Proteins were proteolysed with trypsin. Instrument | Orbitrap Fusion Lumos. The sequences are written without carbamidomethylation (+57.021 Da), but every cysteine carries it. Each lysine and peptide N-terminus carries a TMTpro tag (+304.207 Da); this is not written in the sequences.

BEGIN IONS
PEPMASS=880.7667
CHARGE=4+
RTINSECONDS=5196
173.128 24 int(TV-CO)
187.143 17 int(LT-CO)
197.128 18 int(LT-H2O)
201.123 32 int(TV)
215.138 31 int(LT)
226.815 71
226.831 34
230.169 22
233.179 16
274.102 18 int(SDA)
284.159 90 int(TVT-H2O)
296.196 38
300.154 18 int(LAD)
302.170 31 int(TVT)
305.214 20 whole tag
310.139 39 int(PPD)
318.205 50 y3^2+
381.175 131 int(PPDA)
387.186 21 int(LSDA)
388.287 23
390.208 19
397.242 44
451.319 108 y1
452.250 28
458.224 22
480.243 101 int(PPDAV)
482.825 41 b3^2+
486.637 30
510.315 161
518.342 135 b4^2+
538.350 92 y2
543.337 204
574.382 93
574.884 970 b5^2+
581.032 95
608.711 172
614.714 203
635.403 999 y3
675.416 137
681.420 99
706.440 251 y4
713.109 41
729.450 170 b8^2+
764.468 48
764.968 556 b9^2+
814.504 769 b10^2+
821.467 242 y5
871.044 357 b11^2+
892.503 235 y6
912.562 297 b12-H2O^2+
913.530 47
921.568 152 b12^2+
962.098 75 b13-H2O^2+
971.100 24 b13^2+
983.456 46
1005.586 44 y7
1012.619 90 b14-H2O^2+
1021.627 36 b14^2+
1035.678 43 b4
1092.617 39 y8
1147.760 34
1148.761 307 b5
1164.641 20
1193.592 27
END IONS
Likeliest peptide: QKVALPPDAVLTVTLSDASLADAPSK (0.99)
Mass error: -0.1 ppm; Intensity explained: 79%; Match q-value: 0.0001; Precursor neutral mass: 3519.038 Da; Order not shown by the fragments: Q1-V3, P6-D8, L15-A18